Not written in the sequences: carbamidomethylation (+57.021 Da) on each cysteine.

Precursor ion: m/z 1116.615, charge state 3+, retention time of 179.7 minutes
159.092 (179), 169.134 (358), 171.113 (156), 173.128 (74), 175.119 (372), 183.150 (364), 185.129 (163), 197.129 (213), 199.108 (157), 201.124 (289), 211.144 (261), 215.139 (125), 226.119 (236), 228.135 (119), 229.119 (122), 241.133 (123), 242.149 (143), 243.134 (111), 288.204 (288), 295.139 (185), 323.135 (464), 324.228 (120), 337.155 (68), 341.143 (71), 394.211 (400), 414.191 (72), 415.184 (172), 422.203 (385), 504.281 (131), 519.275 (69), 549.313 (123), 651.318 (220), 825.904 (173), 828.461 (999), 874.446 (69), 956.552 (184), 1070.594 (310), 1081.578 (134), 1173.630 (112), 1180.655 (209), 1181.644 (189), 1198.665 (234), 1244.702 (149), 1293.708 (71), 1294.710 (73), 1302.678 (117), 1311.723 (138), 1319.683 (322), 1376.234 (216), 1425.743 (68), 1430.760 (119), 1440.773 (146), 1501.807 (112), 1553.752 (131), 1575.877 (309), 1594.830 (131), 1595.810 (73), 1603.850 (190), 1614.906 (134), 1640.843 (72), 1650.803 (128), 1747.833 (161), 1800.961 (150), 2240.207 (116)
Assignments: {"175.119": "y1", "242.149": "int AAV", "288.204": "y2", "295.139": "a3", "323.135": "b3", "324.228": "int PIL", "394.211": "a4", "415.184": "int LADD", "422.203": "b4", "504.281": "y4", "828.461": "y7", "956.552": "y8", "1070.594": "y9", "1081.578": "b11", "1180.655": "b12", "1181.644": "y10-17", "1198.665": "y10", "1293.708": "b13", "1294.710": "y11-17", "1311.723": "y11", "1440.773": "y12", "1594.830": "b16", "1640.843": "y14"}
Best hit: [Gln->pyro-Glu]-QNPVPILHGAAVLADDLAEELQNKPLNSEIR (0.99)
Molecular formula: C147H239N41O48
Bond coverage: 16 of 30
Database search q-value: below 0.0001
Protein match: MAGUK p55 subfamily member 7 (MPP7, A0ABI7Y4E1)
Residues: 90-120
Organism: Felis catus
Measured neutral mass: 3346.823 Da
Stretches of unproven order: Q1-P3, P5-A11, A14-D16, A18-E19, P25-N27, S28-E29

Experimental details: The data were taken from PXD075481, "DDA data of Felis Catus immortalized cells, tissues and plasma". Sampled organism(s): Felis catus. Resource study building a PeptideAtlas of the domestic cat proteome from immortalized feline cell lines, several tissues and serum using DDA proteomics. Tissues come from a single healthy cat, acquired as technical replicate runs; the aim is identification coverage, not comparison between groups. Recorded for this sample: material: brain tissue; health: healthy. The proteins were cleaved with trypsin. Acquisition: HCD on Q Exactive HF.